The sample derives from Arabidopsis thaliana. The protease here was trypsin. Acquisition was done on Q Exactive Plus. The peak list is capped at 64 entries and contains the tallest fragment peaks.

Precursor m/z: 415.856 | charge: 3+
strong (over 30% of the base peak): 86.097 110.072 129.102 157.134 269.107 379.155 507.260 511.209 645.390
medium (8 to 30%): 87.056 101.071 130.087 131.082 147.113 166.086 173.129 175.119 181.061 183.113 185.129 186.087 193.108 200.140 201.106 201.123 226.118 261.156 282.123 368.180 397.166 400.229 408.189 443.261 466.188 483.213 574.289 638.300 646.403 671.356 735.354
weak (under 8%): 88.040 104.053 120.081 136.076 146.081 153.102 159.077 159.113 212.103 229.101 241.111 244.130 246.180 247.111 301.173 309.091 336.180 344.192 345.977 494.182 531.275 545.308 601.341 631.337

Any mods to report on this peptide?
Yes, it carries oxidation on M8.

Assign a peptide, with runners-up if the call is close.
HMQNPMVM[Oxidation]NK (prob. 99%)

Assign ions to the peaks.
mz,ion
147.113,y1 +K
261.156,y2 +N
131.082,y2²⁺
408.189,y3 +M[Oxidation]
507.260,y4 +V
638.300,y5 +M
735.354,y6 +P
368.180,y6²⁺
269.107,b2 +HM
397.166,b3 +Q
511.209,b4 +N
129.102,y1-H2O
130.087,y1-NH3
244.130,y2-NH3
344.192,y3-CH4SO
443.261,y4-CH4SO
671.356,y6-CH4SO
336.180,y6-CH4SO²⁺
379.155,b3-H2O
494.182,b4-NH3
241.111,a2
483.213,a4
201.106,int(PM-CO)
212.103,int(NP)
229.101,int(PM)
247.111,int(VM[Oxidation])
87.056,immonium N
101.071,immonium Q
104.053,immonium M
110.072,immonium H

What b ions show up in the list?
b2, b3 and b4.